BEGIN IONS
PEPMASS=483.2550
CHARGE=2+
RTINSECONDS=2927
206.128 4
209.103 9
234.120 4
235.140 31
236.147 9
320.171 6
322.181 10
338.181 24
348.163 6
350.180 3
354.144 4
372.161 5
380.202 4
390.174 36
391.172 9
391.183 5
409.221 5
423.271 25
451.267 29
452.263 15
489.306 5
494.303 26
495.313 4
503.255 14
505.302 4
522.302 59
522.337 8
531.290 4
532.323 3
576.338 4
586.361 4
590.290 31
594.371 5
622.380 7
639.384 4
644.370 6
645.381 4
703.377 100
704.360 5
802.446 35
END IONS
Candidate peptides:
- YVLSLHAY (near certain, 99%)
Elemental formula: C47H68N10O12; Intensity explained: 56%; Backbone bonds with an ion: 5 of 7; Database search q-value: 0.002; Protein match: Receptor-type tyrosine-protein phosphatase C (PTPRC, P08575); Protein positions: 455-462; Order not shown by the fragments: H6-Y8
Identified fragments: y3 = 390.17 | y4 = 503.26 | y5 = 590.29 | y6 = 703.38 | y7 = 802.45 | b5 = 576.34 | a2 = 235.14 | internal HA = 209.10 | internal SLH-H2O = 320.17 | internal SLH = 338.18 | internal SLHA = 409.22 | internal LSLH = 451.27

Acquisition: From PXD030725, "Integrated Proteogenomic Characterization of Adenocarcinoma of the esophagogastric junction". The sample under study is from Homo sapiens. The sample: material: esophagogastric junction tissue. The proteins had been digested by trypsin. What were the spectra measured on? autoflex.